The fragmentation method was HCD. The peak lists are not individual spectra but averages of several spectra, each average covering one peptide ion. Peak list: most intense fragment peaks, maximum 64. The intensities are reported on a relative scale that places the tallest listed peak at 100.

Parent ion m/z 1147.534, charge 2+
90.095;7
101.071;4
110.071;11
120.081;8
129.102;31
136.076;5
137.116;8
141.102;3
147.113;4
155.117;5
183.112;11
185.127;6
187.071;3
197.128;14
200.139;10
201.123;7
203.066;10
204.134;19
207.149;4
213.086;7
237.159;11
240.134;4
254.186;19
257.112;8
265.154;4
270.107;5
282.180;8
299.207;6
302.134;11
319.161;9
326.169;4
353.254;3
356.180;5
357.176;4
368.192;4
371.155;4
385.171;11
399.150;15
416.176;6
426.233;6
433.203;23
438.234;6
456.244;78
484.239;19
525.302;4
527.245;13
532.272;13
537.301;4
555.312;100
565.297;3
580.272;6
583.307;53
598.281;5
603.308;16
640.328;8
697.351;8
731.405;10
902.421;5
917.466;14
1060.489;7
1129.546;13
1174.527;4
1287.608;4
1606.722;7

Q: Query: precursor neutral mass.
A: From (m/z − 1.00728) × 2 we get 2293.053 Da.

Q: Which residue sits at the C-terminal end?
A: That is lysine (K).

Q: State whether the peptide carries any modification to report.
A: The answer is yes: carbamidomethylation on T11.

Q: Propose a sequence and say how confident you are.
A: SDVMVVGFDGT[Carbamidomethyl]PDGEKAVNDGK, probability 0.99

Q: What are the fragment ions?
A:
120.081 F immonium
129.102 y1-H2O
147.113 y1
203.066 b2
204.134 y2
270.107 internal-PDG
299.207 internal-KAV
302.134 b3
319.161 y3
371.155 internal-T[Carbamidomethyl]PD
399.150 internal-PDGE
416.176 y4-NH3
433.203 y4
527.245 internal-PDGEK
532.272 y5
598.281 internal-PDGEKA
603.308 y6
731.405 y7
917.466 y9
1129.546 y11
1287.608 y12
1606.722 y15

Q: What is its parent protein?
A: Ribose import binding protein RbsB (rbsB, P02925), residues 232 to 253.

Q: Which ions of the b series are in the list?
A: b2 and b3.

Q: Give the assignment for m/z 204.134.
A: Identity of m/z 204.134: y2 - the last 2 residues (GK), charge 1+.

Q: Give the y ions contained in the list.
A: y1, y2, y3, y4, y5, y6, y7, y9, y11, y12 and y15.